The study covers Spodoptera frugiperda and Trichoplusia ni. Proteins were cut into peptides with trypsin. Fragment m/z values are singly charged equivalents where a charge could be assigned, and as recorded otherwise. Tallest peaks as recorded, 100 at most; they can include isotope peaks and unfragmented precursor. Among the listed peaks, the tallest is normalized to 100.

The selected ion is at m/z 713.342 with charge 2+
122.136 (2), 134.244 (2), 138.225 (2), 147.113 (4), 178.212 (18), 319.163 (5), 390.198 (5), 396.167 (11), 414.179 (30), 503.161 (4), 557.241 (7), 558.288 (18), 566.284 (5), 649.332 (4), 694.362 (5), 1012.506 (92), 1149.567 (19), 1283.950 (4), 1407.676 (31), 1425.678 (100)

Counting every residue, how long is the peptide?
Peptide length = 13 residues.

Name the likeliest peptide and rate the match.
EFHPDKNPAAGDK (prob. 99%)

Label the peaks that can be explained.
147.113 y1 | 319.163 y3 | 390.198 y4 | 396.167 b3-18 | 414.179 b3 | 558.288 y6 | 566.284 y11-18^2 | 1012.506 y10 | 1149.567 y11 | 1425.678 p

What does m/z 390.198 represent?
m/z 390.198 is labelled y4, which refers to the last 4 residues (AGDK), charge 1+.

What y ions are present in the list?
y1, y3, y4, y6, y10 and y11.

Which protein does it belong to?
DnaJ homolog subfamily A member 2 (SFRICE015690.2, A0A2H1W8L9, Spodoptera frugiperda), residues 31 to 43 (other genes whose proteins hold it: 1).

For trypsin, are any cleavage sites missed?
It contains 1, located after K6.